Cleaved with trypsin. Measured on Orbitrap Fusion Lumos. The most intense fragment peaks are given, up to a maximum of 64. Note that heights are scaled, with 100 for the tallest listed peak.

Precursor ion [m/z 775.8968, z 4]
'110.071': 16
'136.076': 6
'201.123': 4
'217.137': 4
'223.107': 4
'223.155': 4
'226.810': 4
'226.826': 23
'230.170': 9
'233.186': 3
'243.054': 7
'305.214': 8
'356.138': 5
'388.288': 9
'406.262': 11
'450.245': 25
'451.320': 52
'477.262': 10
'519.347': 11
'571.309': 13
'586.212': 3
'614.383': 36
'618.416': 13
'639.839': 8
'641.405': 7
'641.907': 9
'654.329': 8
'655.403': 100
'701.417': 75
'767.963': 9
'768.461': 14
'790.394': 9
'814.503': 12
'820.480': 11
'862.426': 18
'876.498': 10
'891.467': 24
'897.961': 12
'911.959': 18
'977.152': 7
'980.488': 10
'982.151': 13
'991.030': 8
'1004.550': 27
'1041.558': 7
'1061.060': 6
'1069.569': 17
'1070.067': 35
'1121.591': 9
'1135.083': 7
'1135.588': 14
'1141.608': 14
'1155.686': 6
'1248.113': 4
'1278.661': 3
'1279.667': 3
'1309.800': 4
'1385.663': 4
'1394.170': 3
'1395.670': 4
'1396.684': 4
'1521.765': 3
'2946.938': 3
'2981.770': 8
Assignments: y_3+ at 450.245 | y_7+ at 891.467 | y_8+ at 1004.550 | y_9+ at 1141.608 | y_9++ at 571.309 | y_10+ at 1278.661 | y_10++ at 639.839 | b_2+ at 477.262 | b_9++ at 790.394 | b_11++ at 862.426 | b_12++ at 911.959 | b_13++ at 980.488 | immonium H at 110.071 | immonium Y at 136.076 | whole tag at 305.214 | y_10+ 13C at 1279.667
Assignment: (tmtpro)-GDYGGYK(tmtpro)DDSGVHHLNVLDFQR (fairly high, 90%)
PTMs: a TMTpro tag on the N-terminus and a TMTpro tag on K7 | Chemical formula: C125[13C]14H208N34[15N]4O42 | Precursor mass error: -2.5 ppm | Cleavages seen: 8 of 21 | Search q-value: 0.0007 | Observed mass: 3099.558 Da